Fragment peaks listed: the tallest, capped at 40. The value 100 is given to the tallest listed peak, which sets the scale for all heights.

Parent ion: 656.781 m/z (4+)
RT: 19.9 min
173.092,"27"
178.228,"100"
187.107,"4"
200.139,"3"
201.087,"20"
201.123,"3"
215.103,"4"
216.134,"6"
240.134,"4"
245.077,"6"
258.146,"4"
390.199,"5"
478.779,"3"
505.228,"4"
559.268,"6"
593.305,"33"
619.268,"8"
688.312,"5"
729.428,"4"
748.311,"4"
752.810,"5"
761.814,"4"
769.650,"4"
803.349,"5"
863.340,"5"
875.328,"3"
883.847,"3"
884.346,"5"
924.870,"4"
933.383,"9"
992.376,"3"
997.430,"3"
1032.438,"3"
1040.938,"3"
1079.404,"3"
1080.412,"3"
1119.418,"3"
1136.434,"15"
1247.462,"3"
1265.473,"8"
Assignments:
390.199: y3 +NEK
505.228: y4 +D
619.268: y5 +N
748.311: y6 +E
863.340: y7 +D
992.376: y8 +E
1079.404: y9 +S
1136.434: y10 +G
1265.473: y11 +E
761.814: y13^2+ +EK
883.847: y15^2+ +ED
933.383: y16^2+ +V
997.430: y17^2+ +K
1040.938: y18^2+ +S
201.087: b2 +AE
258.146: y2-H2O
1119.418: y10-NH3
1247.462: y11-H2O
752.810: y13-H2O^2+
875.328: y15-NH3^2+
924.870: y16-NH3^2+
1032.438: y18-NH3^2+
173.092: a2
187.107: internal VD-CO
215.103: internal VD
216.134: internal SK
245.077: internal DE
884.346: y15^2+ 13C
1080.412: y9 13C
What it could be:
1. AEVDESKVEDEKEGSEDENDNEK [99%]
PTMs: none
Formula: C103H162N28O52
Calculated mass: 2623.0893 Da
Share of listed intensity explained: 51%
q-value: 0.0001
Precursor neutral mass: 2623.095 Da

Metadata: This sample is of Arabidopsis thaliana origin. Sample details: strain: Col-0; method: IP-MS, 140 min gradient, Orbitrap. Enzyme used for proteolysis: trypsin. MS/MS fragmentation: HCD.